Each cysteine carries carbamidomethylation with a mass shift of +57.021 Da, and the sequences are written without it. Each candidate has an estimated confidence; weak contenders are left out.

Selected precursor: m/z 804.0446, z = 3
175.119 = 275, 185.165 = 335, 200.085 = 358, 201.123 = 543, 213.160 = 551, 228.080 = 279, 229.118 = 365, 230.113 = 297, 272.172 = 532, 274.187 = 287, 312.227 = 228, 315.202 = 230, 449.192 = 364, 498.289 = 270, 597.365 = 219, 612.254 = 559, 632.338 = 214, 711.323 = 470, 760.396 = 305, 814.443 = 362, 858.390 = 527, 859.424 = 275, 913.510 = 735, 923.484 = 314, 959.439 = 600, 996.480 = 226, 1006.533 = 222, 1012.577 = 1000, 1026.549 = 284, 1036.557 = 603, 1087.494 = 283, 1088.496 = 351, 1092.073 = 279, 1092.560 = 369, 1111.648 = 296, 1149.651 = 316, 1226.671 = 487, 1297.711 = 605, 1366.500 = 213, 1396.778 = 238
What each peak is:
1088.496 → b10
Call: YDLGRPAEADMVEAAVDVVM(ox)DK
Match confidence: very low, 30%
Lower-ranked matches: YDLGRPAEADM(ox)VEAAVDVVMDK (very low, 30%)
These differ only in where the modification sits.
Measured neutral mass: 2409.112 Da
Probably mixed in: VLVADVVVDNSIIPR (2+), giving y1 175.119, b2 213.160, y2 272.172, b3 312.227, b5 498.289, b6 597.365, y7 814.443, y8 913.510, y9 1012.577, y10 1111.648, y11 1226.671, y12 1297.711, y13 1396.778

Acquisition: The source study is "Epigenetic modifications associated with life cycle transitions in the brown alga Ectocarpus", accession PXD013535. Sampled organism(s): Ectocarpus siliculosus. Conditions of this sample: strain: Ec32; material: histones from isolated nuclei; extract: acid-extracted histones, SDS-PAGE gel band, protease digest. The proteins were cleaved with trypsin. For these measurements the instrument was Q Exactive HF-X and fragmentation was done by HCD.